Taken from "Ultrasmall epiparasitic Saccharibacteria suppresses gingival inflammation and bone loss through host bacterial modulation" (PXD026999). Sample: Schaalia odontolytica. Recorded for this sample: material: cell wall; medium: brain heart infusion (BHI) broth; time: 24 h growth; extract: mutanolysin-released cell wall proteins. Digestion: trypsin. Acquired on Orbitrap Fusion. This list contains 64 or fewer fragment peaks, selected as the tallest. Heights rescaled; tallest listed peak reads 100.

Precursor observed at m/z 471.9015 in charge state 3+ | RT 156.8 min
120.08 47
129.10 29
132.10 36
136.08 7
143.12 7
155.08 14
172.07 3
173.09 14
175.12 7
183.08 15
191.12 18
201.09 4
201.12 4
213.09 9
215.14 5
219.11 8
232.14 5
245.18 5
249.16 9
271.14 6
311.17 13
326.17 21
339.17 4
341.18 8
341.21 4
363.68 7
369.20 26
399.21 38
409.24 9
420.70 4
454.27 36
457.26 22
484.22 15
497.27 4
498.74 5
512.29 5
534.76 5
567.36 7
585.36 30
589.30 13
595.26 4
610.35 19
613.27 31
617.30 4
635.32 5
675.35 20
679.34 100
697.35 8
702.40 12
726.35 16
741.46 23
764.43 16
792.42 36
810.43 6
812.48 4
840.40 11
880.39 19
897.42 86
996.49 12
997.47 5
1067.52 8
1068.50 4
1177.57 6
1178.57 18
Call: FAQAVGNLEDHGR
ID confidence: 99%
Lower-ranked matches: none in contention
Modifications: none
Chemical formula: C60H92N20O20
Calculated monoisotopic mass: 1412.6797 Da
Precursor mass error: +2.1 ppm
Matched intensity: 34%
Bond coverage: 11 of 12
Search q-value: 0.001
Protein: Large ribosomal subunit protein uL29 (rpmC, A0A0V8RY59)
Protein positions: 35-47
Measured neutral mass: 1412.683 Da
Order not fixed by the main ion series: F1-A2
What each peak is:
120.08 47 Imm-F
129.10 29 n/a
132.10 36 n/a
136.08 7 n/a
143.12 7 n/a
155.08 14 n/a
172.07 3 n/a
173.09 14 n/a
175.12 7 y1+
183.08 15 n/a
191.12 18 a2+
201.09 4 n/a
201.12 4 n/a
213.09 9 n/a
215.14 5 n/a
219.11 8 b2+
232.14 5 y2+
245.18 5 n/a
249.16 9 n/a
271.14 6 int AQA
311.17 13 n/a
326.17 21 n/a
339.17 4 n/a
341.18 8 n/a
341.21 4 n/a
363.68 7 y6++
369.20 26 y3+
399.21 38 n/a
409.24 9 n/a
420.70 4 y7++
454.27 36 n/a
457.26 22 n/a
484.22 15 y4+
497.27 4 n/a
498.74 5 y9++
512.29 5 n/a
534.76 5 n/a
567.36 7 n/a
585.36 30 n/a
589.30 13 n/a
595.26 4 y5-H2O+
610.35 19 n/a
613.27 31 y5+
617.30 4 n/a
635.32 5 n/a
675.35 20 n/a
679.34 100 n/a
697.35 8 n/a
702.40 12 n/a
726.35 16 y6+
741.46 23 n/a
764.43 16 n/a
792.42 36 n/a
810.43 6 n/a
812.48 4 n/a
840.40 11 y7+
880.39 19 y8-NH3+
897.42 86 y8+
996.49 12 y9+
997.47 5 n/a
1067.52 8 y10+
1068.50 4 n/a
1177.57 6 y11-H2O+
1178.57 18 n/a